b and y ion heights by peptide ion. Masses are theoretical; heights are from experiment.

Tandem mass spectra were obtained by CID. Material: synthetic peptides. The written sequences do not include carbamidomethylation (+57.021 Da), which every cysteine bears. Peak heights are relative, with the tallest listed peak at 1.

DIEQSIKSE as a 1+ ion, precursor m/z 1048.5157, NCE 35
-----
358.1609|0.060 b3
363.1874|0.170 y3
476.2715|0.110 y4
486.2195|0.090 b4
563.3035|0.130 y5
573.2515|0.240 b5
686.3356|0.230 b6
691.3621|0.120 y6
814.4305|0.050 b7
820.4047|0.150 y7
901.4625|1.000 b8
933.4888|0.440 y8
-----

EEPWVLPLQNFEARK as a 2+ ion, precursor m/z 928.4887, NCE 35
-----
374.2510|0.020 y3
542.2245|0.020 b4
551.8038|0.020 y9++
608.3458|0.030 y10++
641.2930|0.100 b5
650.3621|0.020 y5
657.8801|0.040 y11++
754.3770|0.150 b6
764.4050|0.050 y6
799.4461|0.870 y13++
855.4359|0.040 b14++
863.9674|0.060 y14++
892.4636|0.040 y7
1005.5476|0.030 y8
1102.6003|1.000 y9
1215.6844|0.450 y10
1314.7528|0.090 y11
1500.8322|0.010 y12
-----

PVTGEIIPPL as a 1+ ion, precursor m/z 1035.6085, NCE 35
-----
326.2074|0.030 y3
439.2915|0.010 y4
484.2402|0.090 b5
597.3243|0.330 b6
710.4083|1.000 b7
807.4611|0.090 b8
904.5139|0.230 b9
-----

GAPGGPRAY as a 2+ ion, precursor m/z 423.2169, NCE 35
-----
182.0812|0.020 y1
283.1401|0.030 b4
332.6799|0.010 b8++
340.1616|0.060 b5
359.1876|1.000 y7++
506.2722|0.080 y4
563.2936|0.050 y5
620.3151|0.030 y6
664.3525|0.030 b8
717.3679|0.010 y7
-----

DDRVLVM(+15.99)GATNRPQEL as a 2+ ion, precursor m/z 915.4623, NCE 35
-----
672.8381|0.200 b12++
785.3937|0.050 b14++
800.4354|0.650 y14++
849.9150|0.250 b15++
857.9489|1.000 y15++
-----

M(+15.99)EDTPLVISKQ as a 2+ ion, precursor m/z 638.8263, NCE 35
-----
275.1714|0.120 y2
277.0853|0.090 b2
344.2236|0.020 y6++
362.2034|0.810 y3
392.1122|0.140 b3
392.7500|0.020 y7++
475.2875|1.000 y4
493.1599|0.340 b4
565.3086|0.030 y10++
565.7917|0.040 b10++
574.3559|0.270 y5
687.4399|0.030 y6
703.2967|0.100 b6
784.4927|0.910 y7
802.3651|0.510 b7
885.5404|0.180 y8
915.4492|0.690 b8
1000.5673|0.220 y9
1002.4812|0.130 b9
1129.6100|0.030 y10
1130.5762|0.170 b10
-----

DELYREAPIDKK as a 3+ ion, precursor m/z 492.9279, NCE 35
-----
147.1128|0.020 y1
245.0768|0.330 b2
275.2078|0.240 y2
300.6894|0.260 y5++
336.2080|0.190 y6++
339.1663|0.020 b5++
358.1609|0.080 b3
390.2347|0.060 y3
400.7292|0.010 y7++
403.6876|0.100 b6++
439.2061|0.200 b7++
478.7798|0.130 y8++
487.7325|0.060 b8++
503.3188|0.080 y4
521.2242|0.040 b4
544.2745|0.030 b9++
560.3115|0.430 y9++
600.3715|0.750 y5
601.7880|0.350 b10++
616.8535|1.000 y10++
671.4086|0.020 y6
677.3253|0.030 b5
681.3748|0.040 y11++
800.4512|0.020 y7
806.3679|0.160 b6
877.4050|0.250 b7
1087.5419|0.010 b9
-----

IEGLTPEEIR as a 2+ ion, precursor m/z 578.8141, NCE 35
-----
175.1190|0.010 y1
243.1339|0.230 b2
288.2030|0.050 y2
300.1554|0.180 b3
372.6980|0.010 y6++
413.2395|0.200 b4
417.2456|0.020 y3
429.2400|0.020 y7++
457.7507|0.020 y8++
514.2871|0.230 b5
522.2720|0.060 y9++
546.2882|0.050 y4
643.3409|1.000 y5
744.3887|0.860 y6
857.4727|0.060 y7
869.4251|0.040 b8
914.4942|0.840 y8
982.5092|0.020 b9
1043.5367|0.040 y9
-----

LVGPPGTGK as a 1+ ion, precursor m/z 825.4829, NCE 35
-----
459.2562|0.110 y5
521.3082|0.040 b6
556.3090|0.440 y6
613.3304|1.000 y7
622.3559|0.090 b7
679.3774|0.050 b8
712.3988|0.070 y8
-----

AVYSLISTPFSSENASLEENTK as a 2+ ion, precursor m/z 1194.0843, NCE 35
-----
491.2460|0.030 y4
534.2922|0.040 b5
620.2886|0.060 y5
647.3763|0.090 b6
654.7993|0.010 y12++
733.3727|0.040 y6
734.4083|0.040 b7
820.4047|0.120 y7
835.4560|0.030 b8
891.4418|0.050 y8
983.9838|0.020 y18++
1005.4847|0.050 y9
1027.4999|0.020 y19++
1079.5771|0.030 b10
1109.0315|0.040 y20++
1134.5273|0.040 y10
1166.6093|0.030 b11
1221.5593|0.070 y11
1308.5914|0.100 y12
1382.6838|0.010 b13
1455.6598|0.020 y13
1496.7268|0.010 b14
1552.7125|1.000 y14
1567.7639|0.050 b15
1653.7603|0.170 y15
1654.7959|0.060 b16
1740.7922|0.260 y16
1767.8800|0.030 b17
1853.8763|0.080 y17
1896.9226|0.040 b18
-----

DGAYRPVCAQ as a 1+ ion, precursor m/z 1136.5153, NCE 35
-----
563.2573|0.030 b5
574.2654|0.030 y5
893.4298|0.030 y7
964.4669|0.010 y8
990.4462|0.050 b9
1021.4884|1.000 y9
-----

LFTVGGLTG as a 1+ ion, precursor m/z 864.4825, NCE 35
-----
261.1598|0.056 b2
362.2074|0.111 b3
404.2140|0.139 y5
461.2758|0.139 b4
503.2824|0.333 y6
518.2973|0.083 b5
575.3188|0.194 b6
604.3301|0.500 y7
688.4028|1.000 b7
751.3985|0.583 y8
789.4505|0.778 b8
-----

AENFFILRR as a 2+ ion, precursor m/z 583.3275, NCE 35
-----
175.1190|0.070 y1
201.0870|0.020 b2
315.1299|0.060 b3
331.2201|0.010 y2
352.7319|0.030 y5++
426.2661|0.060 y6++
444.3041|0.040 y3
462.1983|0.050 b4
483.2876|1.000 y7++
547.8089|0.040 y8++
557.3882|0.030 y4
609.2667|0.020 b5
704.4566|0.040 y5
722.3508|0.030 b6
835.4349|0.030 b7
851.5250|0.010 y6
965.5679|0.020 y7
991.5359|0.260 b8
-----